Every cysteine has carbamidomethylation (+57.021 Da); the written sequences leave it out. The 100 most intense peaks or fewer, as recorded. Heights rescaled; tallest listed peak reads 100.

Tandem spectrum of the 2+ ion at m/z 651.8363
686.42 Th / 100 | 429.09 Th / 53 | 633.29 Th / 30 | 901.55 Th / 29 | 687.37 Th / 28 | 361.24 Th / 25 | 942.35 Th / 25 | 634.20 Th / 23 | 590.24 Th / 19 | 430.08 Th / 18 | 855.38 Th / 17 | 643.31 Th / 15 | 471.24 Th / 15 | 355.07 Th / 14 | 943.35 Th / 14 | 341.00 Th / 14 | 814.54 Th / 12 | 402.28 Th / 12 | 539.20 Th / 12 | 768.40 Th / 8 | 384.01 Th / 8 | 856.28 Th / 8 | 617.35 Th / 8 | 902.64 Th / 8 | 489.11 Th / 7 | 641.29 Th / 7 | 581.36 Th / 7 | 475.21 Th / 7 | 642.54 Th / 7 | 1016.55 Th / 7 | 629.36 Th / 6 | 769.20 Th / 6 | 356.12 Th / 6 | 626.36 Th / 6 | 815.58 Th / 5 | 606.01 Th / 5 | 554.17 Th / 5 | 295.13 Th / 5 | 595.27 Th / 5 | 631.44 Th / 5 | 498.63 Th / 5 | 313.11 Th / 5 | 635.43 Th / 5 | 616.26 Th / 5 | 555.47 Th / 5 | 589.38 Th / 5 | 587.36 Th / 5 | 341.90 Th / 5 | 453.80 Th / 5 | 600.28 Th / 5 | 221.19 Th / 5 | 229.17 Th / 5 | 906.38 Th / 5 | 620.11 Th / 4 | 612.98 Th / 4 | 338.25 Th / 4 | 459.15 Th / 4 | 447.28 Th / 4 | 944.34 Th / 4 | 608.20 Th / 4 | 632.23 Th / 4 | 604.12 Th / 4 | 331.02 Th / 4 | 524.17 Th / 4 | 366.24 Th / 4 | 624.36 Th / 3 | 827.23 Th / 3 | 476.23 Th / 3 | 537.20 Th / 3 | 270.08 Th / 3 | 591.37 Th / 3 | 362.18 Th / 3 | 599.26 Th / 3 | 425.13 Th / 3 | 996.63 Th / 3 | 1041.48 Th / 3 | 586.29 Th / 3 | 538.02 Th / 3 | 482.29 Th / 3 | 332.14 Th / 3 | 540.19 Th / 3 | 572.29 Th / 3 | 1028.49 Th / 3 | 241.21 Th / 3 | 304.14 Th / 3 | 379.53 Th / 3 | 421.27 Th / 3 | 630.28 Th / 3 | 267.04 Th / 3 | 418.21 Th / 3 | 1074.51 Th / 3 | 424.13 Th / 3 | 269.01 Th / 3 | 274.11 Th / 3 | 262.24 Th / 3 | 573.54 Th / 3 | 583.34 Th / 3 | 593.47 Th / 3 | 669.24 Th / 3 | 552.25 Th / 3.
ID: AGSADSKPIDVSR
Assignment confidence: 99%
Other candidates: nothing close
Elemental formula: C53H91N17O21
Theoretical neutral mass: 1301.6575 Da
Mass error: +0.4 ppm
Matched intensity: 38%
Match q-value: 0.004
Observed mass: 1301.658 Da
Stretches of unproven order: A1-A4, S12-R13
Identified fragments: 262.24 y2+, 361.24 y3+, 362.18 y3+ isotope, 402.28 b5+, 471.24 b6-H2O+, 476.23 y4+, 572.29 y5-NH3+, 589.38 y5+, 600.28 b7-NH3+, 617.35 b7+, 686.42 y6+, 687.37 y6+ isotope, 814.54 y7+, 815.58 y7+ isotope, 901.55 y8+, 902.64 y8+ isotope, 942.35 b10+, 943.35 b10+ isotope, 1016.55 y9+, 1041.48 b11+

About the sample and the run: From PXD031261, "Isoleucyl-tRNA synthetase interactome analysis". Sample from Homo sapiens. Enzyme used for proteolysis: trypsin. Acquisition was done on Orbitrap Fusion Lumos. Fragment masses are of low resolution, good to about 0.5 m/z.